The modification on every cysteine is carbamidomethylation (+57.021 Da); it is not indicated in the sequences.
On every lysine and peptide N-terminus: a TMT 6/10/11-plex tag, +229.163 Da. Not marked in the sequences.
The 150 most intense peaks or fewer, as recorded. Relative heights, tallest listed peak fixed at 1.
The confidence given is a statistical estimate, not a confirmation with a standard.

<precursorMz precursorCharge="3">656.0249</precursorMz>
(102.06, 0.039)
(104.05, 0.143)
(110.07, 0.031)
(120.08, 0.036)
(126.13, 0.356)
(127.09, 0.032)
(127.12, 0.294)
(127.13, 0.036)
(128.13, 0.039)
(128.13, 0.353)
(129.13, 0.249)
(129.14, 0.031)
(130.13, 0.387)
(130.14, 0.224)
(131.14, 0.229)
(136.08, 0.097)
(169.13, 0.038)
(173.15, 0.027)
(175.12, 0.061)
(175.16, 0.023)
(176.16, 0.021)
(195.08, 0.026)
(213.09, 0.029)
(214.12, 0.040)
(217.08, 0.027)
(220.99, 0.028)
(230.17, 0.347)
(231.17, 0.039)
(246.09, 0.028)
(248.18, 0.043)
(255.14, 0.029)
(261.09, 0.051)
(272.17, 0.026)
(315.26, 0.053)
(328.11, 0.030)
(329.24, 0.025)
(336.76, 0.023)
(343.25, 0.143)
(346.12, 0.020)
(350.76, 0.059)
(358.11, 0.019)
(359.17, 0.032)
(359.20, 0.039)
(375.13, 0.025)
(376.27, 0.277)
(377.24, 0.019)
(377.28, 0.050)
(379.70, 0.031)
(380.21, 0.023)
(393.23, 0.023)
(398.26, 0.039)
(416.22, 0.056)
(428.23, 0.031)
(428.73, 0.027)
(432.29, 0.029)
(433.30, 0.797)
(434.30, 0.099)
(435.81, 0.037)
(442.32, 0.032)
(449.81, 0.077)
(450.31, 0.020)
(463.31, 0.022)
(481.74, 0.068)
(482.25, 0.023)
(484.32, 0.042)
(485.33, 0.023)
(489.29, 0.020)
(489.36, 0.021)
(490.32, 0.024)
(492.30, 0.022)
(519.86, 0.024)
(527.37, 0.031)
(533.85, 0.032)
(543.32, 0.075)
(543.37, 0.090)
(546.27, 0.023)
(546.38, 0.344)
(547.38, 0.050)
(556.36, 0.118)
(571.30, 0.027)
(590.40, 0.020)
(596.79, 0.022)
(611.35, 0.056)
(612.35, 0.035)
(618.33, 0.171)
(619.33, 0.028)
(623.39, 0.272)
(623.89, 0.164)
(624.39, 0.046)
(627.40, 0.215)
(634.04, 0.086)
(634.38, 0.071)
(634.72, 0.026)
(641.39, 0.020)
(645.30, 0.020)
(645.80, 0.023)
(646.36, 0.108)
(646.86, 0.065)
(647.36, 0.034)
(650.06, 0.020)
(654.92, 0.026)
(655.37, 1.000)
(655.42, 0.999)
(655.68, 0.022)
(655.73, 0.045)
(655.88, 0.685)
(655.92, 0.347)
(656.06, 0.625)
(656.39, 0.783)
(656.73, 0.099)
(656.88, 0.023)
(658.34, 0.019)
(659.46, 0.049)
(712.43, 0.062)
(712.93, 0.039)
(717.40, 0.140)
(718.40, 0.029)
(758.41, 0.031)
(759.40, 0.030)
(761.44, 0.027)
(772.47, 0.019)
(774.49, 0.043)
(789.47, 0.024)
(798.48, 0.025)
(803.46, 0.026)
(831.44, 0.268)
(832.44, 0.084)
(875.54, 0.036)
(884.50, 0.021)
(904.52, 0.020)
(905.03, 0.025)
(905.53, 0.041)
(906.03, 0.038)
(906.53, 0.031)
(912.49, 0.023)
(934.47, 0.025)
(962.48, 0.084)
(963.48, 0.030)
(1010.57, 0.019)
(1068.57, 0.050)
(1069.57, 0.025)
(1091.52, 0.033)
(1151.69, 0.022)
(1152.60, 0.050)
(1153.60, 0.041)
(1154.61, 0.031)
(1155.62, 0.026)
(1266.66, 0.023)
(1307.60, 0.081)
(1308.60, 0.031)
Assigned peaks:
102.06 E immonium
104.05 M immonium
126.13 reporter ion
127.12 reporter ion
127.13 reporter ion
128.13 reporter ion
128.13 reporter ion
129.13 reporter ion
129.14 reporter ion
130.13 reporter ion
130.14 reporter ion
131.14 reporter ion
230.17 cleaved tag
231.17 cleaved tag iso1
328.11 int. ETD-H2O
346.12 int. ETD
375.13 int. NME
376.27 y1
377.28 y1 iso1
433.30 y2
434.30 y2 iso1
489.29 b3
546.38 y3
547.38 y3 iso1
618.33 b4
619.33 b4 iso1
659.46 y4
717.40 b5
718.40 b5 iso1
774.49 y5
831.44 b6
832.44 b6 iso1
875.54 y6
962.48 b7
963.48 b7 iso1
1091.52 b8
1307.60 b10
1308.60 b10 iso1
Peptide call: TGTEVNMETDLIGK [confident]
Molecular formula: C78[13C]8H146N18[15N]2O29S
Precursor error: +1.7 ppm
Matched intensity: 38%
Bonds covered: 11 of 13
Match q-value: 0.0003
Stretches of unproven order: T1-T3

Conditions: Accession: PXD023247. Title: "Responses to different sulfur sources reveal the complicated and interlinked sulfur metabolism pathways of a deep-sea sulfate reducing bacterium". The sample is from Oceanidesulfovibrio marinus. Recorded for this sample: run type: fraction series; strain: CS1; material: cells. Proteins were digested with trypsin. Note that the data were acquired on Q Exactive Plus with HCD fragmentation.